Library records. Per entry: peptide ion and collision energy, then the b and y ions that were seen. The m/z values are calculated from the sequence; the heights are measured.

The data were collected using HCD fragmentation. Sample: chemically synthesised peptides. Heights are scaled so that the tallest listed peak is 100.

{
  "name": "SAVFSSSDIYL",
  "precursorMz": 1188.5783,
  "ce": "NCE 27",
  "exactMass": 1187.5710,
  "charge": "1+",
  "mz_values": [159.076, 258.145, 295.165, 405.213, 492.245, 579.277, 666.309, 781.336, 784.372, 894.420, 931.441, 1057.484],
  "intensity_values": [3, 35, 7, 32, 25, 13, 8, 100, 3, 43, 4, 12],
  "assignment": ["b2", "b3", "y2", "b4", "b5", "b6", "b7", "b8", "y7", "b9", "y8", "b10"]
}

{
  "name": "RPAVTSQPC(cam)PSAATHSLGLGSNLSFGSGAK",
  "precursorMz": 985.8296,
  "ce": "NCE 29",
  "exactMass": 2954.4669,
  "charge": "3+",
  "mz_values": [419.225, 566.293, 653.325, 740.405, 766.397, 781.381, 824.897, 881.439, 909.949, 966.491, 967.484, 995.002, 997.488, 1024.506, 1095.540, 1137.590, 1194.611, 1195.598, 1307.695, 1323.647, 1394.727, 1424.695, 1531.786, 1632.834],
  "intensity_values": [38, 34, 29, 85, 35, 73, 100, 53, 58, 43, 85, 40, 37, 86, 32, 34, 97, 72, 37, 36, 64, 58, 29, 31],
  "assignment": ["y5", "y6", "y7", "b7", "y16^2", "b15^2", "b16^2", "b17^2", "b18^2", "b19^2", "y10", "b20^2", "b9", "y11", "b22^2", "y12", "y13", "b24^2", "y14", "b13", "y15", "b14", "y16", "y17"]
}

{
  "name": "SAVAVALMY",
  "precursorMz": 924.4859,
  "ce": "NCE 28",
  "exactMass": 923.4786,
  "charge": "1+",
  "mz_values": [159.076, 182.081, 258.145, 313.122, 329.182, 428.250, 497.243, 499.287, 596.311, 612.372, 667.348, 743.412],
  "intensity_values": [2, 1, 20, 13, 65, 44, 2, 100, 2, 56, 1, 9],
  "assignment": ["b2", "y1", "b3", "y2", "b4", "b5", "y4", "b6", "y5", "b7", "y6", "b8"]
}

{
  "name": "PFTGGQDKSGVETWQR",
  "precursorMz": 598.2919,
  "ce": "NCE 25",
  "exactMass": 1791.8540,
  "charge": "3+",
  "mz_values": [175.119, 245.128, 245.132, 346.176, 537.764, 588.278, 590.305, 603.299, 695.839, 703.305, 719.347, 724.350, 774.874, 831.400, 848.408, 875.437, 962.469],
  "intensity_values": [4, 27, 27, 7, 3, 7, 11, 3, 9, 5, 11, 29, 100, 5, 36, 7, 7],
  "assignment": ["y1", "b2", "y3^2", "b3", "b11^2", "b6", "y4", "y10^2", "y12^2", "b7", "y5", "y13^2", "y14^2", "b8", "y15^2", "y7", "y8"]
}

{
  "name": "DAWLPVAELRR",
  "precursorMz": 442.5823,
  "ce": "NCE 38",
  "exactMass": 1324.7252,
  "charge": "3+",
  "mz_values": [175.119, 187.071, 222.656, 322.696, 372.230, 373.151, 420.756, 444.304, 477.298, 570.338, 573.347, 644.384, 743.452, 840.505],
  "intensity_values": [28, 6, 4, 6, 11, 5, 100, 5, 29, 6, 4, 11, 7, 9],
  "assignment": ["y1", "b2", "y3^2", "y5^2", "y6^2", "b3", "y7^2", "y3", "y8^2", "y9^2", "y4", "y5", "y6", "y7"]
}

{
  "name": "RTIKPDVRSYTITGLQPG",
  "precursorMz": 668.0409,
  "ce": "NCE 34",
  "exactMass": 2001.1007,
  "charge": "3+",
  "mz_values": [173.092, 301.151, 483.796, 499.335, 527.312, 608.844, 659.367, 711.415, 715.909, 766.433, 786.436, 794.944, 851.486, 915.515],
  "intensity_values": [100, 1, 1, 2, 1, 1, 9, 23, 6, 5, 6, 52, 36, 56],
  "assignment": ["y2", "y3", "b8^2", "b4", "b9^2", "b10^2", "b11^2", "b6", "b12^2", "b13^2", "y8", "b14^2", "b15^2", "b16^2"]
}

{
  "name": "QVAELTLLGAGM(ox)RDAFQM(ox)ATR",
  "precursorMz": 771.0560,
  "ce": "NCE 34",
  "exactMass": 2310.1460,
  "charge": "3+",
  "mz_values": [175.119, 228.134, 299.171, 428.214, 722.327, 771.901, 778.869, 835.411, 840.403, 885.935, 942.477, 1006.998, 1042.517],
  "intensity_values": [100, 48, 34, 11, 47, 30, 38, 29, 21, 54, 30, 13, 43],
  "assignment": ["y1", "b2", "b3", "b4", "y13^2", "b15^2", "y14^2", "y15^2", "y7", "y16^2", "y17^2", "y18^2", "y19^2"]
}

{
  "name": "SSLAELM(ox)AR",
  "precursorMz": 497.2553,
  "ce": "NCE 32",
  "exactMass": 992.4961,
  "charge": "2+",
  "mz_values": [175.071, 175.119, 246.156, 253.641, 288.155, 353.681, 359.193, 393.191, 410.223, 488.235, 506.276, 635.318, 706.355, 819.439, 906.471],
  "intensity_values": [18, 5, 6, 1, 16, 2, 5, 12, 2, 3, 35, 64, 100, 18, 1],
  "assignment": ["b2", "y1", "y2", "y4^2", "b3", "y6^2", "b4", "y3", "y7^2", "b5", "y4", "y5", "y6", "y7", "y8"]
}

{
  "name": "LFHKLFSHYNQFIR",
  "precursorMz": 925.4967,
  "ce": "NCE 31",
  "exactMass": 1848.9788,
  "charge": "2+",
  "mz_values": [175.119, 261.160, 288.203, 398.219, 435.271, 526.314, 563.330, 639.398, 662.844, 677.373, 708.365, 726.891, 781.899, 786.466, 795.420, 840.436, 868.955, 873.498, 977.495, 1010.557, 1064.527, 1173.620, 1211.596, 1287.663, 1324.680, 1415.722, 1452.775, 1562.790, 1589.833, 1675.874],
  "intensity_values": [14, 2, 2, 67, 3, 41, 4, 42, 5, 11, 2, 25, 4, 17, 85, 21, 18, 6, 31, 6, 65, 5, 94, 2, 100, 3, 44, 2, 4, 4],
  "assignment": ["y1", "b2", "y2", "b3", "y3", "b4", "y4", "b5", "y10^2", "y5", "b11^2", "y11^2", "b12^2", "b6", "y12^2", "y6", "y13^2", "b7", "y7", "b8", "y8", "b9", "y9", "b10", "y10", "b11", "y11", "b12", "y12", "b13"]
}

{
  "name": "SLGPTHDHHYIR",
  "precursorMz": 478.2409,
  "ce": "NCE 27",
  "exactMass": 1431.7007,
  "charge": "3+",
  "mz_values": [175.119, 201.123, 258.145, 288.203, 294.666, 363.196, 420.709, 423.199, 451.266, 456.245, 489.239, 491.728, 539.763, 573.260, 588.289, 593.304, 616.800, 673.342, 708.331, 725.384, 840.411, 845.390, 977.470, 1078.518],
  "intensity_values": [2, 11, 2, 1, 4, 7, 1, 1, 4, 1, 6, 1, 4, 1, 12, 1, 100, 2, 2, 3, 2, 1, 1, 1],
  "assignment": ["y1", "b2", "b3", "y2", "y4^2", "y5^2", "y6^2", "b8^2", "y3", "b5", "y7^2", "b9^2", "y8^2", "b10^2", "y9^2", "b6", "y10^2", "y11^2", "b7", "y5", "y6", "b8", "y7", "y8"]
}